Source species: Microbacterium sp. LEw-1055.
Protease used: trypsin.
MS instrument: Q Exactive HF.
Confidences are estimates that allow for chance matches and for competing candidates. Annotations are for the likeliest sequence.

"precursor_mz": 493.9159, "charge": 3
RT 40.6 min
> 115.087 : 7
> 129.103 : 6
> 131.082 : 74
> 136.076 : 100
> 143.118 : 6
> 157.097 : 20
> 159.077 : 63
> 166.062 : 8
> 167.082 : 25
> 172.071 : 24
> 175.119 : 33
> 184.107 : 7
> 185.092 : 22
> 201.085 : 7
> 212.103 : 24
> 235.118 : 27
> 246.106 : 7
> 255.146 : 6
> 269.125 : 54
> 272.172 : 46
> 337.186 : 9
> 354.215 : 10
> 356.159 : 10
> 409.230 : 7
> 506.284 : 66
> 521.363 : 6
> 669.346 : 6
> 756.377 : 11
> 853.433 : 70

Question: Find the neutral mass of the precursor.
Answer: Evaluating 3 × (m/z − 1.00728) gives 1478.726 Da.

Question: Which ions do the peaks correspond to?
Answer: 131.082 -> a2 | 136.076 -> imm(Y) | 157.097 -> internal SP-CO | 159.077 -> b2 | 167.082 -> internal SP-H2O | 172.071 -> internal NG | 175.119 -> y1 | 184.107 -> internal PN-CO | 185.092 -> internal SP | 212.103 -> internal PN | 235.118 -> internal PH | 246.106 -> b3 | 255.146 -> y2-NH3 | 269.125 -> internal PNG | 272.172 -> y2 | 356.159 -> internal SPNG | 409.230 -> y3 | 506.284 -> y4 | 669.346 -> y5 | 756.377 -> y6 | 853.433 -> y7

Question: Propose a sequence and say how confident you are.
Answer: SASPNGIPSYPHPR
Reliability: 99%
Other possibilities: none close

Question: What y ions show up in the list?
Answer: y1, y2, y3, y4, y5, y6 and y7.

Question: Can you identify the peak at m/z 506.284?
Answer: The m/z 506.284 peak is y4, meaning the last 4 residues (PHPR), charge 1+.

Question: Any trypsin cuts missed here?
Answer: No, none.

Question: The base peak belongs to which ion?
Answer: For m/z 136.076, the assignment is imm(Y): the immonium ion of tyrosine.